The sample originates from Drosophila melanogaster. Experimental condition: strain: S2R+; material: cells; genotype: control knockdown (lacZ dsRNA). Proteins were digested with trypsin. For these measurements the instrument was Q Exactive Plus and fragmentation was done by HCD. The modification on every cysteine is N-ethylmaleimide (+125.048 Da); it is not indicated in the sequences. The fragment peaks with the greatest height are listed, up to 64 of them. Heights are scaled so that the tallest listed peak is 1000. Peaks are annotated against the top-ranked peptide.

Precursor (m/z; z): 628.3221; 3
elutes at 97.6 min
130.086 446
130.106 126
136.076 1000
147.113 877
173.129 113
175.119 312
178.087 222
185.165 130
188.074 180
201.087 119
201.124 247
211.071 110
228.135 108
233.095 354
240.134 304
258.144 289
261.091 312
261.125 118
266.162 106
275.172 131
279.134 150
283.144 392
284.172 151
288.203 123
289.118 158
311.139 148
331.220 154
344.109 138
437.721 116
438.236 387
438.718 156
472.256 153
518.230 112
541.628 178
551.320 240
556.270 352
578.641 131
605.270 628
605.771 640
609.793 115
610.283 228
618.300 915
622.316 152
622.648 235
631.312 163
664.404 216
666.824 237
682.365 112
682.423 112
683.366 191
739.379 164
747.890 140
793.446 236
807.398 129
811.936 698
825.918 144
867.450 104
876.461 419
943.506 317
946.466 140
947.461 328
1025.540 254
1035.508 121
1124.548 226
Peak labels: 136.076 immonium Y, 147.113 y1+, 811.936 y13++, 130.086 y1-NH3+, 876.461 y14++, 438.236 y3+, 233.095 a2+, 261.091 b2+, 258.144 y2-NH3+, 551.320 y4+, 666.824 b11++, 793.446 y6+, 622.648 precursor-NH3+++, 610.283 b10++, 1124.548 y9+, 664.404 y5+, 683.366 y11++, 541.628 y13+++, 739.379 y12-NH3++, 631.312 b5+, 622.316 precursor-H2O+++, 747.890 y12++, 275.172 y2+, 437.721 b7++, 518.230 b4+, 867.450 y14-H2O++
Candidate: MEKELKDSEELIYQK (99%)
Molecular formula: C82H135N19O29S
Theoretical neutral mass: 1881.9394 Da
Intensity explained: 48%
Bond coverage: 13 of 14
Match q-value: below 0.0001
Residues whose order the peaks leave open: S8-E9